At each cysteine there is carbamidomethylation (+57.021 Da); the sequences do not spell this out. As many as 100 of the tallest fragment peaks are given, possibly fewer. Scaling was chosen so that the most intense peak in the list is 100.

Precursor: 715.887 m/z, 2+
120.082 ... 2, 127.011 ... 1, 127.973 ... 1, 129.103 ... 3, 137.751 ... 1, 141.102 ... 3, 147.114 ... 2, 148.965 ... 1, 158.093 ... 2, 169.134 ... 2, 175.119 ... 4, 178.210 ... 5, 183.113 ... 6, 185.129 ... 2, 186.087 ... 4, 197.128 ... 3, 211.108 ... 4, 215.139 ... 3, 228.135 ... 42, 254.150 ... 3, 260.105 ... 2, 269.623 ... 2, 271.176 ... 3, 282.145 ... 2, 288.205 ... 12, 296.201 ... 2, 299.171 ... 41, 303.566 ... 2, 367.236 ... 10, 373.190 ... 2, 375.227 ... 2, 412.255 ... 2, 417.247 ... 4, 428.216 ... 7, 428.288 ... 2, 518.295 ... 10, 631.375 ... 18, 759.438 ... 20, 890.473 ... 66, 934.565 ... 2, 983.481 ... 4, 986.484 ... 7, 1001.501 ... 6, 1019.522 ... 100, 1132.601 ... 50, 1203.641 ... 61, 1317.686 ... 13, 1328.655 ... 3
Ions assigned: 175.119 y1, 288.205 y2, 417.247 y3, 518.295 y4, 631.375 y5, 759.438 y6, 890.473 y7, 1019.522 y8, 1132.601 y9, 1203.641 y10, 1317.686 y11, 228.135 b2, 299.171 b3, 412.255 b4, 158.093 y1-NH3, 1001.501 y8-H2O, 211.108 b2-NH3, 282.145 b3-NH3, 271.176 a3, 185.129 AL internal, 186.087 NA internal, 197.128 LT-H2O internal, 215.139 LT internal, 260.105 MQ internal, 373.190 MQL internal, 428.216 NALE internal
Likeliest peptide: INALEMQLTELR, confident, 99%
Mods: none
Formula: C61H107N17O20S
Bond coverage: 11 of 11
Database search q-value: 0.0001
Neutral mass: 1429.759 Da

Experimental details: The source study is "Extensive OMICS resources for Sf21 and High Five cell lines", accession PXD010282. Species in the dataset: Spodoptera frugiperda and Trichoplusia ni. Sample conditions: strain: High Five; material: cells; extract: tryptic peptides, high pH reversed-phase prefractionated; method: MaxQuant Andromeda peak list, HCD FTMS. Peptides were generated by digestion with trypsin. Multiply charged fragments may be listed at their singly charged m/z, since the data were charge-deconvoluted.